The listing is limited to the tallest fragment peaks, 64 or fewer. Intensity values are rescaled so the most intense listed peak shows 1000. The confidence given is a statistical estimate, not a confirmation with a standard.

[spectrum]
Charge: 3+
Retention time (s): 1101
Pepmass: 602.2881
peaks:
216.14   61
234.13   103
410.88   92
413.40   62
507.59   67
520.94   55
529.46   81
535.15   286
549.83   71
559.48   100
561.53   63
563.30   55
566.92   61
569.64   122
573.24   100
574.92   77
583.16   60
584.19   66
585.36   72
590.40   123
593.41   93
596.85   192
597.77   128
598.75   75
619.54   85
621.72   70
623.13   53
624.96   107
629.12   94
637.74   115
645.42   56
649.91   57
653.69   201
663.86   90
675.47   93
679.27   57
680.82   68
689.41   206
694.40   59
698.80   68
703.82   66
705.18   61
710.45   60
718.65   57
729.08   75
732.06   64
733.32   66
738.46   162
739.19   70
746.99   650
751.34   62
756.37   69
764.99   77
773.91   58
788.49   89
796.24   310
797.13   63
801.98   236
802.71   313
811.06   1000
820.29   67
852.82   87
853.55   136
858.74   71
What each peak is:
- y2-H2O, 216.14
- y2, 234.13
- y9^2+, 559.48
- y5, 590.40
- y10^2+, 624.96
- b11-H2O^2+, 663.86
- y11^2+, 689.41
- y12^2+, 746.99
- y13-H2O^2+, 801.98
- y13^2+, 811.06
Best match: ALQDEMRQQDENISK
How sure: 99%
Also possible: none in contention
Chemical formula: C72H121N23O29S; Calculated mass: 1803.8421 Da; Precursor error: +0.2 ppm; Cleavages seen: 7 of 14; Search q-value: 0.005; Neutral mass: 1803.842 Da

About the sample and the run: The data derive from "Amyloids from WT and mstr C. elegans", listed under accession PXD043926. Organism: Caenorhabditis elegans. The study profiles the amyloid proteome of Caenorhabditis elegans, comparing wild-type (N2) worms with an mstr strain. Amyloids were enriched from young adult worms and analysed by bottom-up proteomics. Digested with trypsin. The spectra come from Orbitrap Fusion Lumos, and fragmentation was by HCD. Fragments were measured at unit resolution, so match them within 0.5 m/z.